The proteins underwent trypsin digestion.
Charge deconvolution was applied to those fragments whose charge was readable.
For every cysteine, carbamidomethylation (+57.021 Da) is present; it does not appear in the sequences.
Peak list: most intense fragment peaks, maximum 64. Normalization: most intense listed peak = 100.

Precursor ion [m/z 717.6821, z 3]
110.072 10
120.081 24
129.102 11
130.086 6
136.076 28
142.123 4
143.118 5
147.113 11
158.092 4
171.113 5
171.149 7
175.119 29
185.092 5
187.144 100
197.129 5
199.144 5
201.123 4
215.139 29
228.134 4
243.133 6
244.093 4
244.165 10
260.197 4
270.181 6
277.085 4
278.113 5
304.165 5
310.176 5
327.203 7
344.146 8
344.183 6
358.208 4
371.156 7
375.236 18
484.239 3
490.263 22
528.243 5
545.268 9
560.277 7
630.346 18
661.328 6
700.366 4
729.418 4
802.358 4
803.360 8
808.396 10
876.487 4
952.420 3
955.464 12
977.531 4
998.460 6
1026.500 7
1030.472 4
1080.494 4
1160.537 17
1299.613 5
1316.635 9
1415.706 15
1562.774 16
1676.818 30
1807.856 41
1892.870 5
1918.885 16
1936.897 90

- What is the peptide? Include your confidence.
  TIEMNFVRPQGMTTPSGER [confident, 99%]

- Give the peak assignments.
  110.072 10 unknown
120.081 24 imm. F
129.102 11 unknown
130.086 6 unknown
136.076 28 unknown
142.123 4 unknown
143.118 5 unknown
147.113 11 unknown
158.092 4 y1-NH3
171.113 5 unknown
171.149 7 unknown
175.119 29 y1
185.092 5 PS internal
187.144 100 a2
197.129 5 b2-H2O
199.144 5 unknown
201.123 4 unknown
215.139 29 b2
228.134 4 unknown
243.133 6 IE internal
244.093 4 unknown
244.165 10 unknown
260.197 4 unknown
270.181 6 unknown
277.085 4 unknown
278.113 5 unknown
304.165 5 y2
310.176 5 unknown
327.203 7 unknown
344.146 8 unknown
344.183 6 b3
358.208 4 unknown
371.156 7 PSGE internal
375.236 18 unknown
484.239 3 unknown
490.263 22 unknown
528.243 5 y5-NH3
545.268 9 y5
560.277 7 unknown
630.346 18 unknown
661.328 6 unknown
700.366 4 unknown
729.418 4 unknown
802.358 4 unknown
803.360 8 unknown
808.396 10 unknown
876.487 4 unknown
952.420 3 unknown
955.464 12 unknown
977.531 4 unknown
998.460 6 unknown
1026.500 7 unknown
1030.472 4 unknown
1080.494 4 unknown
1160.537 17 y11
1299.613 5 y12-NH3
1316.635 9 y12
1415.706 15 y13
1562.774 16 y14
1676.818 30 y15
1807.856 41 y16
1892.870 5 unknown
1918.885 16 y17-H2O
1936.897 90 y17

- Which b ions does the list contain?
  b2 and b3.

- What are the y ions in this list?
  y1, y2, y5, y11, y12, y13, y14, y15, y16 and y17.